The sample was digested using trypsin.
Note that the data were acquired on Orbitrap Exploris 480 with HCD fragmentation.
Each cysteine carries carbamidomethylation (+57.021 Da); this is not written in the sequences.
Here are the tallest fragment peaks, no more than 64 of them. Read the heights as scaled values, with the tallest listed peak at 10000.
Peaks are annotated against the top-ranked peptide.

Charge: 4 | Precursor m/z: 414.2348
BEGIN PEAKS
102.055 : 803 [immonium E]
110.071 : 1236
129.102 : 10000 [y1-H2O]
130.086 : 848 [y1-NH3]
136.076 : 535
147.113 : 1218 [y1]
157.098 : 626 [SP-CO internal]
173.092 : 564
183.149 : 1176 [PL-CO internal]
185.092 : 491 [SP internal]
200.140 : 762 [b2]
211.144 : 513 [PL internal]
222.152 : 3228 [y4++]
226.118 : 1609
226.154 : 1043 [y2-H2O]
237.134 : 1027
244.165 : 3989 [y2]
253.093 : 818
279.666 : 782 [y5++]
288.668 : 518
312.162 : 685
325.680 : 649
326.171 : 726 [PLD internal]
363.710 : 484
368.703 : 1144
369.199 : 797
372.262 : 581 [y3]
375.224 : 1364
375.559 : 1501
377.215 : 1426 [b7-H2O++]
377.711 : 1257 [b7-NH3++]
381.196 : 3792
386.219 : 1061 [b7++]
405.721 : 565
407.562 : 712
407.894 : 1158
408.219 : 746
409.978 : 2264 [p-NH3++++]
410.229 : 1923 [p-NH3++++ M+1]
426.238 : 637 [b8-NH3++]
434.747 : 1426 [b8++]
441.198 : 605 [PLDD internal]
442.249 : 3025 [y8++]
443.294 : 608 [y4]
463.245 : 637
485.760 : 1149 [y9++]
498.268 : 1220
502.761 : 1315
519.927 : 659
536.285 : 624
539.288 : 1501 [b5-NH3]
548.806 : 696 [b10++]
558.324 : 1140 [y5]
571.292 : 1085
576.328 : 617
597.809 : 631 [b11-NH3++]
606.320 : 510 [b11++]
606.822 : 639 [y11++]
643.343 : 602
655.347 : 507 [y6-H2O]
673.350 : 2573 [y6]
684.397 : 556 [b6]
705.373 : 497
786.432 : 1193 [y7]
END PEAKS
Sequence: KAELNKSPLDDAKPK (99%)
Modified residues: none
Formula: C72H124N20O24
Precursor neutral mass: 1652.910 Da
Stretches of unproven order: K1-A2, E3-L4, N5-K6